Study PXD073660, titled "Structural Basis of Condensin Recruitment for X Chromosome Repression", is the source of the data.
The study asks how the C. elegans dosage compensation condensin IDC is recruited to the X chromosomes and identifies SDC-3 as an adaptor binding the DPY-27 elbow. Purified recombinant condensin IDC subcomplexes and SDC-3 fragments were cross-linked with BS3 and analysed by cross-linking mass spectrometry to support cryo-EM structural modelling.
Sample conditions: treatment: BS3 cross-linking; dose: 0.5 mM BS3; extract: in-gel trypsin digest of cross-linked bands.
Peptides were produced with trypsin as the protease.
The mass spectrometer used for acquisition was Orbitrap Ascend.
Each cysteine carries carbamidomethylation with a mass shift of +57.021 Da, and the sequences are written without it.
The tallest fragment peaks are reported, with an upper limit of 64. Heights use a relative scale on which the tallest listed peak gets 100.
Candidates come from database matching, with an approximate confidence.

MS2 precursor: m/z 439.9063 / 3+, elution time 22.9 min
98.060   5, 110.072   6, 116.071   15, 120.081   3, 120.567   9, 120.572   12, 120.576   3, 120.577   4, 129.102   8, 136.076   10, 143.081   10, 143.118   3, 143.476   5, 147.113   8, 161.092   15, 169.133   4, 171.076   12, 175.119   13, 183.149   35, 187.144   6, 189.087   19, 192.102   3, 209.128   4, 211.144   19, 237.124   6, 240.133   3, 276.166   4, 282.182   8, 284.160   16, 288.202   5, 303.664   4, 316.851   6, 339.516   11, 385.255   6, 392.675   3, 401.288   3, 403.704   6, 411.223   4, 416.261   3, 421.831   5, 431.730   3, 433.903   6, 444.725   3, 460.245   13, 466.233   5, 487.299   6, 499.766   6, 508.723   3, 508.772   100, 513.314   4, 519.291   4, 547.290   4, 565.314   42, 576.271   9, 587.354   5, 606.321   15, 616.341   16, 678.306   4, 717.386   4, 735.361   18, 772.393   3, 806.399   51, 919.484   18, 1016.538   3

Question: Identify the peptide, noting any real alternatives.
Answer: {"STLPLAESSREK": 0.99}

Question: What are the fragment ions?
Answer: {"147.113": "y1", "519.291": "y4", "606.321": "y5", "303.664": "y5^2", "735.361": "y6", "806.399": "y7", "403.704": "y7^2", "919.484": "y8", "460.245": "y8^2", "1016.538": "y9", "508.772": "y9^2", "339.516": "y9^3", "565.314": "y10^2", "189.087": "b2", "129.102": "y1-18", "499.766": "y9-18^2", "171.076": "b2-18", "284.160": "b3-18", "161.092": "a2", "433.903": "p-18^3", "183.149": "internal LP-28", "211.144": "internal LP", "282.182": "internal PLA", "411.223": "internal PLAE"}